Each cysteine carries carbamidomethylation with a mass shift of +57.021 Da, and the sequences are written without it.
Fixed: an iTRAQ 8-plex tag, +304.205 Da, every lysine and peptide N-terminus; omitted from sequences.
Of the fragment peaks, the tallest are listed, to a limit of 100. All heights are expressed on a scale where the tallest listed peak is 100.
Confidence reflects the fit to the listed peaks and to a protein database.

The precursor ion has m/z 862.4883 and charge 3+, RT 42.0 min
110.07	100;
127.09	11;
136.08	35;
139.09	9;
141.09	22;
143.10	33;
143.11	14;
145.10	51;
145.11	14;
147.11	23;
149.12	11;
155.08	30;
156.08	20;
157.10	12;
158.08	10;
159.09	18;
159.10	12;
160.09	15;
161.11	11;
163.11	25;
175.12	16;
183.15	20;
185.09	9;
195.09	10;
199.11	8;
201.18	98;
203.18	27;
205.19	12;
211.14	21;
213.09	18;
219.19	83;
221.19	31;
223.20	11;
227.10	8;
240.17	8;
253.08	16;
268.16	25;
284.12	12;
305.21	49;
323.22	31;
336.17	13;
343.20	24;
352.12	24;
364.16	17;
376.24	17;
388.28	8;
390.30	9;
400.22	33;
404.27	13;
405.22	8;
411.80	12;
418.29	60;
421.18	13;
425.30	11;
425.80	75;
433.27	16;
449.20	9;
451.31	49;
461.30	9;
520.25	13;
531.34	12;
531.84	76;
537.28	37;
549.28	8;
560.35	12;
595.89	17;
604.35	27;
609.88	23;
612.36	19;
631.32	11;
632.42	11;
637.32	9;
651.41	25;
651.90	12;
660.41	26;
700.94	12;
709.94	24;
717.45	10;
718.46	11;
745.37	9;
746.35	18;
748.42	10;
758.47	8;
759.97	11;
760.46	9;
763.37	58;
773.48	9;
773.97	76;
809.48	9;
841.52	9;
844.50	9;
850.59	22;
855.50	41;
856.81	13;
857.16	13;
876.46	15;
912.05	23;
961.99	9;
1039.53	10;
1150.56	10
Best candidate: LKPDGVTVQYLPEHGPLN
Assignment confidence: confident
Precursor mass error: -1.7 ppm | Precursor neutral mass: 2584.443 Da | Peptide ends: one end was not made by the enzyme | Order not fixed by the main ion series: P3-D4, P12-E13, P16-N18
Fragment ions: y3 = 343.20; y4 = 400.22; y5 = 537.28; y7 = 763.37; y8 = 876.46; y9 = 1039.53; b1 = 418.29; b2 = 850.59; b2^2+ = 425.80; b4^2+ = 531.84; b5^2+ = 560.35; b6^2+ = 609.88; b7^2+ = 660.41; b8^2+ = 709.94; b9^2+ = 773.97; b10^2+ = 855.50; b11^2+ = 912.05; y5-NH3 = 520.25; y7-H2O = 745.37; y7-NH3 = 746.35; y10-NH3 = 1150.56; b7-H2O^2+ = 651.41; b7-NH3^2+ = 651.90; b8-H2O^2+ = 700.94; a1 = 390.30; precursor-NH3^3+ = 856.81; internal-GP-CO = 127.09; internal-GP = 155.08; internal-GV = 157.10; internal-LP-CO = 183.15; internal-PD-CO = 185.09; internal-HG = 195.09; internal-PE-CO = 199.11; internal-LP = 211.14; internal-PD = 213.09; internal-PE = 227.10; internal-GPL = 268.16; internal-PEH = 364.16; internal-HGPL = 405.22; internal-PEHG = 421.18; internal-PEHGPL = 631.32; Imm-H = 110.07; Imm-Y = 136.08

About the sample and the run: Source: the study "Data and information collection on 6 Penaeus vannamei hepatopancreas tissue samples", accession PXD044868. The sample derives from Penaeus vannamei. The sample: material: hepatopancreas; treatment: white spot syndrome virus infection; time: 12 h post infection. Cleaved with trypsin. Tandem mass spectra were obtained on Q Exactive HF.